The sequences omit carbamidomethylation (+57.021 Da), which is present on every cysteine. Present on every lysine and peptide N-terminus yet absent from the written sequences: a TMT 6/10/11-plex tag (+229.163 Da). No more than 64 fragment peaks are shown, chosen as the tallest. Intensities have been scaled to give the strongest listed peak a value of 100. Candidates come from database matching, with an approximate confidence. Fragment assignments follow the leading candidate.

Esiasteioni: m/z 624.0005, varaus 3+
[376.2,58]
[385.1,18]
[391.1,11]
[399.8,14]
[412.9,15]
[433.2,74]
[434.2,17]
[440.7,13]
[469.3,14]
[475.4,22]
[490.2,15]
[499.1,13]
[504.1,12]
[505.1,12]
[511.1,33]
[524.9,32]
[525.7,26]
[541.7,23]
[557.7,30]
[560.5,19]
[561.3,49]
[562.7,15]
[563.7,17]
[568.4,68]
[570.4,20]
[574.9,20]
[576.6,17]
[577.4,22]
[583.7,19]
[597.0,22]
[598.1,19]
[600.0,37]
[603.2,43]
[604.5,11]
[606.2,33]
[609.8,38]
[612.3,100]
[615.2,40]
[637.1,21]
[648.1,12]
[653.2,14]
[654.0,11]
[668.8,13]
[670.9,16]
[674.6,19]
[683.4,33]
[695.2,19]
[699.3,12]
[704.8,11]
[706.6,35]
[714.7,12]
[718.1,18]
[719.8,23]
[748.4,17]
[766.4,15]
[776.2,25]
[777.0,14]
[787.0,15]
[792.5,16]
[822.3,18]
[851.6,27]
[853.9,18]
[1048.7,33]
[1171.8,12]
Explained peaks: 612.3 b9++, 433.2 y2+, 568.4 b8++, 376.2 y1+, 561.3 y3+, 606.2 b10-H3PO4++, 524.9 b7++, 719.8 b11++, 475.4 b6++, 434.2 y2+ M+1, 562.7 b9-H3PO4++
Candidate: LS[+79.9663]PVGWVSSSQGK - confident
Mods: phosphorylation on S2 | Share of listed intensity explained: 32% | Species: Homo sapiens | Neutral mass: 1868.980 Da | Order taken from the database: L1-W6

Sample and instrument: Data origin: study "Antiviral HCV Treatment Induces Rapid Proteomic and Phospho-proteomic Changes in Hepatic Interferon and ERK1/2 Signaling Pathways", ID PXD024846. Organism of origin: Homo sapiens. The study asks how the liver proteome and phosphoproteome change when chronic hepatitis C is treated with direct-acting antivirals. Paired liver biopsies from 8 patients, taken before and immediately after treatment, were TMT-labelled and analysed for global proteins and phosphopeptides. Sample conditions: material: liver biopsy; clinical group: chronic hepatitis C virus infection; treatment: before and after direct-acting antiviral therapy mixed in TMT plex. The instrument used was Orbitrap Fusion. Fragment tolerance: 0.5 m/z.